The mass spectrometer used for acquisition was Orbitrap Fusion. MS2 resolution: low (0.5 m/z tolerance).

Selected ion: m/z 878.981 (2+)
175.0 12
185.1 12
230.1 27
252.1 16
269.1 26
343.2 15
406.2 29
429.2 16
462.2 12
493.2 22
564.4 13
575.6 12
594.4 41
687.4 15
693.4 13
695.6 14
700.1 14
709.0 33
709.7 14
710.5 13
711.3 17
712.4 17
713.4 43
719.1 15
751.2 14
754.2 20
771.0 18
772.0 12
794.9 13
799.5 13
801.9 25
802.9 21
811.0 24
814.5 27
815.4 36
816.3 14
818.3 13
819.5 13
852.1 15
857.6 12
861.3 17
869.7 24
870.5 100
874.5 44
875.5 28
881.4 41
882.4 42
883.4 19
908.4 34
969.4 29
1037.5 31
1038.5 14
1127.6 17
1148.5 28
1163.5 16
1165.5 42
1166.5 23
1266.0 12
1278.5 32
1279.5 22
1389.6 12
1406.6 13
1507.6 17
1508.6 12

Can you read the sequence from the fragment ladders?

The 2+ precursor ion, m/z 878.981, has neutral mass 1755.947 Da.

Take water plus a proton (19.018) as the start and read the y series from the C-terminus:
y2 269.1: +250.1 = possibly H + L/I, or S + Y
y3 406.2: +137.1 = H
y4 493.2: +87.0 = S
y5 594.4: +101.2 = T
y6 693.4: +99.0 = V
y8 908.4: +215.0 = possibly K/Q + S, or N + T
y9 1037.5: +129.1 = E
y10 1165.5: +128.0 = K/Q
y11 1278.5: +113.0 = L/I
y12 1406.6: +128.1 = K/Q
y13 1507.6: +101.0 = T
From: last y ion; to: whole peptide (MH+); difference: 249.4 = a gap, left open

From these steps alone: [249.4 Da]T(K/Q)L(K/Q)E[215.0 Da]VTSH[250.1 Da]. L is written for L/I.

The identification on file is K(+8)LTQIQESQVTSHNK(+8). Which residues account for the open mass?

K(+8)L weighs 249.193, for the gap of 249.4.
SQ weighs 215.091, for the gap of 215.0.
NK(+8) weighs 250.152, for the gap of 250.1.
The whole peptide comes to 1755.945 Da, against 1755.947 measured.

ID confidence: 0.99
Interpreted peaks: 252.1 is y2-NH3, 269.1 is y2, 406.2 is y3, 462.2 is b4-NH3, 493.2 is y4, 564.4 is a5, 594.4 is y5, 693.4 is y6, 754.2 is y13^2, 801.9 is b14^2 or y14-H2O^2, 811.0 is y14^2, 869.7 is precursor-H2O^2, 908.4 is y8, 1037.5 is y9, 1038.5 is y9 M+1, 1148.5 is y10-NH3, 1163.5 is b10, 1165.5 is y10, 1166.5 is y10 M+1, 1278.5 is y11, 1279.5 is y11 M+1, 1389.6 is y12-NH3, 1406.6 is y12, 1507.6 is y13, 1508.6 is y13 M+1